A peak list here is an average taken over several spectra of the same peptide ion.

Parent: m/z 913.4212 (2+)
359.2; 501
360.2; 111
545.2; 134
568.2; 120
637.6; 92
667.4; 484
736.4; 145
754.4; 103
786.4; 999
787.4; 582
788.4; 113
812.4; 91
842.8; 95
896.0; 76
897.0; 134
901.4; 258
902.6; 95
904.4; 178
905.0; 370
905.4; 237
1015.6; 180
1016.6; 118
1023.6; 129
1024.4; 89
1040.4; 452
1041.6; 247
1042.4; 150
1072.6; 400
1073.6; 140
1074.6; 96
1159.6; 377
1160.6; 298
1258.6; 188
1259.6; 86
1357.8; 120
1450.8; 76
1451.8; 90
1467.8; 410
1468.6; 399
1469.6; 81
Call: AAYYVVSGNDPGSGEPSR
Assignment confidence: very high, 99%
Could also be: none
Chemical formula: C78H116N22O29 | Calculated monoisotopic mass: 1824.8279 Da | Bonds covered: 10 of 17 | Order taken from the database: P11-S13, G14-E15, P16-R18
Fragment ions: y(3) (359.2), y(3) isotope (360.2), y(5) (545.2), b(5) (568.2), b(6) (667.4), b(7)-H2O (736.4), b(7) (754.4), y(8) (786.4), y(8) isotope (787.4), y(16)(2+) (842.8), y(9) (901.4), y(9) isotope (902.6), p-H2O(2+) (904.4), y(10) (1015.6), y(10) isotope (1016.6), b(10)-NH3 (1023.6), b(10)-NH3 isotope (1024.4), b(10) (1040.4), b(10) isotope (1041.6), y(11) (1072.6), y(11) isotope (1073.6), y(12) (1159.6), y(12) isotope (1160.6), y(13) (1258.6), y(13) isotope (1259.6), y(14) (1357.8), b(15)-NH3 (1450.8), b(15) (1467.8)

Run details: Derived from Danio rerio. Fragment ions were generated by CID. Fragment m/z values are accurate only to about 0.5.